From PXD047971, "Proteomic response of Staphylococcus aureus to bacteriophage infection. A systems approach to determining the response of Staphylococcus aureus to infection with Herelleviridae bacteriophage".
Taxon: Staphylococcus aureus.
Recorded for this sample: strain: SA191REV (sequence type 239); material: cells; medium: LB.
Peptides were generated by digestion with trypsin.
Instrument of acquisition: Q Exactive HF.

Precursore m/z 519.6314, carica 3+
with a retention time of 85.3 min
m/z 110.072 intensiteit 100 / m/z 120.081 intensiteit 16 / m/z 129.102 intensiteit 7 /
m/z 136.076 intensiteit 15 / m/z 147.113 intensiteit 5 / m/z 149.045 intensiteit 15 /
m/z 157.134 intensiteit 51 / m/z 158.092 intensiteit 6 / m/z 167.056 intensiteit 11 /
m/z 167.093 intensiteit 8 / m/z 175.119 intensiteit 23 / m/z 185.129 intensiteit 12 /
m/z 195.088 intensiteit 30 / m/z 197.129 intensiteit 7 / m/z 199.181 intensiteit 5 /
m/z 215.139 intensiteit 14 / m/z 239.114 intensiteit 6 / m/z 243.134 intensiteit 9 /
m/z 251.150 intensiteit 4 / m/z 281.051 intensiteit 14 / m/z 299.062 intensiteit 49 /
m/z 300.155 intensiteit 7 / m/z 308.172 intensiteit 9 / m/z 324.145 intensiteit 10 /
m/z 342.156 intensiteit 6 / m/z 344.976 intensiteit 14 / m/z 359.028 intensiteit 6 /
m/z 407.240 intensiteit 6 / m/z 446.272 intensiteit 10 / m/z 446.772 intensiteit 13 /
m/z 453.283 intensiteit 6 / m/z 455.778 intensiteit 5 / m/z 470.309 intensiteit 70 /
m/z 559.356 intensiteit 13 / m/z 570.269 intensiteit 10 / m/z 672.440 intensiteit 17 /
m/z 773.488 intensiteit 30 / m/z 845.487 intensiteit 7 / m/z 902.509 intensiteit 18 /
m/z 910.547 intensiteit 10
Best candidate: AILEGYHTLLTIGR, high
Modifications: none
Molecular formula: C71H117N19O20
Explained intensity: 52%
Bonds covered: 7 of 13
Protein: DNA mismatch repair protein MutL (mutL, P65491)
Location: 266-279
Species: Staphylococcus aureus
Observed mass: 1555.872 Da
Labelled peaks:
y1	175.119
y4	446.272
y5	559.356
y6	672.440
y7	773.488
y8	910.547
y8++	455.778
b2	185.129
y1-NH3	158.092
y8-H2O++	446.772
a2	157.134
internal TL-H2O	197.129
internal TL	215.139
internal HT	239.114
internal LE	243.134
internal LEG	300.155
imm. H	110.072
imm. Y	136.076